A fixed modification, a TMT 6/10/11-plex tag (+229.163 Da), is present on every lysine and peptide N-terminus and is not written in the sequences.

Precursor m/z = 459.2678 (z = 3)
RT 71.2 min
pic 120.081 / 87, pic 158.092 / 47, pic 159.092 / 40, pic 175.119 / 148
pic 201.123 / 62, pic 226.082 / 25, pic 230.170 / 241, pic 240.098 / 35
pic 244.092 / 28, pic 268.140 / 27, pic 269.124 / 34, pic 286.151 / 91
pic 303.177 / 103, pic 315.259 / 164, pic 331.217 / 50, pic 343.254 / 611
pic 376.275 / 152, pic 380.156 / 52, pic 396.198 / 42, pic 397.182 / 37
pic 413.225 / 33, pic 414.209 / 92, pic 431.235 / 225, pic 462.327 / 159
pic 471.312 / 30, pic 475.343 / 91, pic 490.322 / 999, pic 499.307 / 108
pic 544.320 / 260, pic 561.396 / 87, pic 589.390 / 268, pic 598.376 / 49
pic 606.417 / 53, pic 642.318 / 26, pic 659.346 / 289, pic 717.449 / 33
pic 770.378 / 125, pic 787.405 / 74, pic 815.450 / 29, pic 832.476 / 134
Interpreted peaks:
* 175.119 = y1
* 303.177 = y2
* 431.235 = y3
* 544.320 = y4
* 659.346 = y5
* 787.405 = y6
* 343.254 = b1
* 490.322 = b2
* 589.390 = b3
* 717.449 = b4
* 832.476 = b5
* 158.092 = y1-NH3
* 286.151 = y2-NH3
* 413.225 = y3-H2O
* 414.209 = y3-NH3
* 642.318 = y5-NH3
* 770.378 = y6-NH3
* 815.450 = b5-NH3
* 315.259 = a1
* 462.327 = a2
* 561.396 = a3
* 244.092 = int QD
* 120.081 = imm. F
* 230.170 = cleaved tag
Likeliest peptide: LFVQDLQQR
Confidence in the match: 0.99
Close rivals: none close
Modified residues: only the fixed ones
Theoretical neutral mass: 1374.7822 Da
Error: -0.5 ppm
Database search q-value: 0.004
Measured neutral mass: 1374.782 Da

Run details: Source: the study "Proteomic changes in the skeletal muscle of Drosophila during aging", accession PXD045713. The biological source of the sample is Drosophila melanogaster. Sample details: run type: fraction series; strain: w1118; material: thorax (skeletal muscle), male; mixed conditions: age 1 week and 8 weeks; fraction: 7. Proteins were proteolysed with trypsin. Spectra were acquired by HCD fragmentation; the instrument was Orbitrap Fusion.